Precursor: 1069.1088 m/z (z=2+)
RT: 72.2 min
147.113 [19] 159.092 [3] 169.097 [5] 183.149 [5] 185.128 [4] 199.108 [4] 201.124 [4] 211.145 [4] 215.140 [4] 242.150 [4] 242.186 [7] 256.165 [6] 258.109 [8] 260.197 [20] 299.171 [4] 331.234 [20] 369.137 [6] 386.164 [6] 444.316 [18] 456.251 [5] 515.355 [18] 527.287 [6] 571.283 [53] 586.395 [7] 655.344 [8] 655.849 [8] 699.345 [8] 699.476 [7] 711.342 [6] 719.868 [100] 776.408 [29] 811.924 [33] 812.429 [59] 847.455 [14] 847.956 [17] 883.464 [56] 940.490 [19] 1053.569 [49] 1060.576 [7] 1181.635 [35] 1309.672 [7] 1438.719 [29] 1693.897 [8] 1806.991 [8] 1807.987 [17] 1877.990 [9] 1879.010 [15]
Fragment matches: {"147.113": "y1", "260.197": "y2", "331.234": "y3", "444.316": "y4", "515.355": "y5", "586.395": "y6", "699.476": "y7", "456.251": "b3", "571.283": "b4", "699.345": "b5", "812.429": "b6", "883.464": "b7", "940.490": "b8", "1053.569": "b9", "527.287": "b9(2+)", "1181.635": "b10", "1309.672": "b11", "655.344": "b11(2+)", "1438.719": "b12", "719.868": "b12(2+)", "776.408": "b13(2+)", "811.924": "b14(2+)", "1693.897": "b15", "847.455": "b15(2+)", "1806.991": "b16", "1877.990": "b17", "242.186": "y2-18", "711.342": "b12-17(2+)", "1060.576": "parent-17(2+)", "185.128": "internal LA", "242.150": "internal QL", "256.165": "internal LAA", "258.109": "internal QE", "299.171": "internal GLQ", "386.164": "internal QQE", "655.849": "b11(2+) 13C", "847.956": "b15(2+) 13C"}
Match: RLE(+57.02)DQLAGLQQELAALALK (35%); or (+57.02)-RLEDQLAGLQQELAALALK (20%)
The fragments leave the site open.
Measured neutral mass: 2136.203 Da

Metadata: The sample was sourced from Homo sapiens. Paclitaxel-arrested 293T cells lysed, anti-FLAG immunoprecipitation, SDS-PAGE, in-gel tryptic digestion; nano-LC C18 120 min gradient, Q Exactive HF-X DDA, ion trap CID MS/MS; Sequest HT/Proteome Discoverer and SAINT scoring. Sample conditions: strain: HEK293T; material: cells; treatment: paclitaxel (mitotic arrest); time: mitosis; medium: DMEM with 10% fetal bovine serum; extract: anti-FLAG immunoprecipitation, in-gel digest. Digestion protease: trypsin. The spectra were recorded with HCD fragmentation.